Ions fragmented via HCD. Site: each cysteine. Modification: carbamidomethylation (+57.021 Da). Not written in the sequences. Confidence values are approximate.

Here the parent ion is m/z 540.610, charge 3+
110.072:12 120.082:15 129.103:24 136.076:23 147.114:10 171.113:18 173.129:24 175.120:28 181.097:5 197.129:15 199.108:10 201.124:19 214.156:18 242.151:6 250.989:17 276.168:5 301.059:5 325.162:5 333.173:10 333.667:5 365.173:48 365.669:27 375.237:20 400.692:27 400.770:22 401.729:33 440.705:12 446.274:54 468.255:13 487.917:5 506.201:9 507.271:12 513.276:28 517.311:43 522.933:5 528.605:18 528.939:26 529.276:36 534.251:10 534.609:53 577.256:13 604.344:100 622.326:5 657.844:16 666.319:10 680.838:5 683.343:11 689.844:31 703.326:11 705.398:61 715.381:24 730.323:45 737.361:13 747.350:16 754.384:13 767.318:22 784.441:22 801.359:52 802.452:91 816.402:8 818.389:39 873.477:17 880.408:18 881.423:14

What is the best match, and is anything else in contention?
#1 MGRRMDAPTSAAVTR: 99%

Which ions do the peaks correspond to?
171.113 is internal-AV; 173.129 is internal-VT-CO; 175.120 is y1; 181.097 is internal-PT-H2O; 199.108 is internal-PT; 201.124 is internal-VT; 242.151 is internal-AAV; 276.168 is y2; 365.173 is b6-H2O 2+; 375.237 is y3; 400.692 is b7-H2O 2+; 401.729 is y8 2+; 446.274 is y4; 517.311 is y5; 534.609 is parent-H2O 3+; 604.344 is y6; 705.398 is y7; 730.323 is b6-NH3; 747.350 is b6; 784.441 is y8-H2O; 801.359 is b7-NH3; 802.452 is y8; 818.389 is b7; 873.477 is y9

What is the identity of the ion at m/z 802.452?
m/z 802.452 is identified as y8, representing the last 8 residues (PTSAAVTR), charge 1+.

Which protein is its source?
Aldo-keto reductase family 7 member A3 (AKR7A3, O95154), residues 19 to 33; the same sequence is also encoded elsewhere (other genes: 1).

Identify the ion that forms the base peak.
That's y6 at m/z 604.344, in other words the last 6 residues (SAAVTR), charge 1+.

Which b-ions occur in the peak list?
b6 and b7.